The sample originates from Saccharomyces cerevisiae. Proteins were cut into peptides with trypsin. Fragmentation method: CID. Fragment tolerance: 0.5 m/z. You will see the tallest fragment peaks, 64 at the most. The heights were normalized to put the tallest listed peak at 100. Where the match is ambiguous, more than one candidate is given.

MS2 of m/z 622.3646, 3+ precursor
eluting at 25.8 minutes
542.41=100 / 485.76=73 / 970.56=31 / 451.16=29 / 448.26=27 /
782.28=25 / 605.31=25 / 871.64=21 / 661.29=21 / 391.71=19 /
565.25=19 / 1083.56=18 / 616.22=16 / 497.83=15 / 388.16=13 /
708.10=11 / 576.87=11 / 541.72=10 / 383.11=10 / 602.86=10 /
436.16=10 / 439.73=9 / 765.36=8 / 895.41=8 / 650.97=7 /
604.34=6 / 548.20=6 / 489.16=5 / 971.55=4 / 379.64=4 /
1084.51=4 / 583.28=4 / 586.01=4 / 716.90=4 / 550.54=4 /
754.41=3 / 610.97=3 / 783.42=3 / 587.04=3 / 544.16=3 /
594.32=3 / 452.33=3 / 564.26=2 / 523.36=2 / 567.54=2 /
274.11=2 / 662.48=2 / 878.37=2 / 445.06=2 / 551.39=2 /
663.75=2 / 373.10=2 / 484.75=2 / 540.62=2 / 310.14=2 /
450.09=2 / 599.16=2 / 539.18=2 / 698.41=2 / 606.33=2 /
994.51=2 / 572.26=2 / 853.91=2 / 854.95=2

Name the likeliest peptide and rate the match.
{"[iTRAQ8plex]-ENIPIVLC[Carbamidomethyl]GNK[iTRAQ8plex]": 0.99}

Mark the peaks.
391.71 y4 2+, 436.16 b5 2+, 448.26 y5 2+, 451.16 y1, 452.33 y1 isotope, 485.76 b6 2+, 497.83 y6 2+, 542.41 b7 2+, 565.25 y2, 602.86 y8 2+, 604.34 y3-H2O, 605.31 y3-NH3, 606.33 y3-NH3 isotope, 616.22 precursor-H2O 3+, 661.29 b3, 662.48 b3 isotope, 708.10 b10 2+ or y10-NH3 2+, 765.36 y4-NH3, 782.28 y4, 783.42 y4 isotope, 878.37 y5-NH3, 895.41 y5, 970.56 b6, 971.55 b6 isotope, 994.51 y6, 1083.56 b7, 1084.51 b7 isotope

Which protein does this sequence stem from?
GTP-binding nuclear protein GSP1/CNR1 (GSP1, P32835), residues 115 to 125; number of other genes with the same peptide: 1.

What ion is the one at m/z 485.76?
m/z 485.76 is b6 2+: the first 6 residues (ENIPIV), charge 2+.

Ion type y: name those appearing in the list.
y1, y2, y4, y5, y6 and y8.